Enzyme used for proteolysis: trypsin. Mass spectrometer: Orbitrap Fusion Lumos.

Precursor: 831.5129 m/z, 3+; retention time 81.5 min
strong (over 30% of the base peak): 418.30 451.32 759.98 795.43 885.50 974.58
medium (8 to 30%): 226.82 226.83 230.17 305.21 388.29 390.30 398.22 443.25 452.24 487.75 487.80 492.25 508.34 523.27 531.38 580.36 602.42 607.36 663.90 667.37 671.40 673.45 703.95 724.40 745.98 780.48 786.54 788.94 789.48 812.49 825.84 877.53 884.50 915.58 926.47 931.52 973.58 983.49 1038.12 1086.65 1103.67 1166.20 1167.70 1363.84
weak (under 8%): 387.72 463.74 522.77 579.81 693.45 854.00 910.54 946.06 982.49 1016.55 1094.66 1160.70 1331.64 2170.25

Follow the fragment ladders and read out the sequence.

The 3+ precursor at m/z 831.5129 corresponds to a neutral mass of 2491.517 Da.

y series read C-terminus first; origin at water plus a proton (19.018):
y1 451.32: +432.30 = K(+304.21)
y2 580.36: +129.04 = E
y3 693.45: +113.09 = L/I
y4 780.48: +87.03 = S
y5 877.53: +97.05 = P
y6 974.58: +97.05 = P
MH+ exceeds the last y ion by 1517.94, corresponding to an unread stretch

b series (read from the N-terminus; start 1.007, a proton):
b1 418.30: +417.29 = L/I with the terminal +304.21
b2 531.38: +113.08 = L/I
b3 602.42: +71.04 = A
b4 673.45: +71.03 = A
b5 786.54: +113.09 = L/I
b6 915.58: +129.04 = E
b8 1086.65: +171.07 = a gap (could be G + N, in either order)

From b 1086.65, y 974.58 and the neutral mass: 432.30 = K(+304.21)

So far the sequence reads [TMTpro]-LLAALE(171.07 Da)K[TMTpro]PPSLEK[TMTpro], with masses in place of the unread parts. I and L are not distinguished.

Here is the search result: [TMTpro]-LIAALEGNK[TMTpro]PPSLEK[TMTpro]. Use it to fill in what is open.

171.07: GN, 171.064 by calculation
Calculated mass 2491.520 Da; observed 2491.517 Da.

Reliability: very high
Peak annotations: 451.32: y1+; 580.36: y2+; 693.45: y3+; 780.48: y4+; 877.53: y5+; 974.58: y6+; 487.80: y6++; 703.95: y7++; 789.48: y9++; 854.00: y10++; 910.54: y11++; 946.06: y12++; 1038.12: y14++; 418.30: b1+; 531.38: b2+; 602.42: b3+; 673.45: b4+; 786.54: b5+; 915.58: b6+; 1086.65: b8+; 759.98: b9++; 390.30: a1+; 825.84: parent-NH3+++; 305.21: cleaved tag
Probably co-isolated: [TMTpro]-GSFAGAMGYGQFMPSSYK[TMTpro], 3+, precursor 832.09. Ions: 667.37: b4+; 724.40: b5+; 795.43: b6+; 885.50: y5+; 926.47: b7+; 983.49: b8+; 1331.64: b11+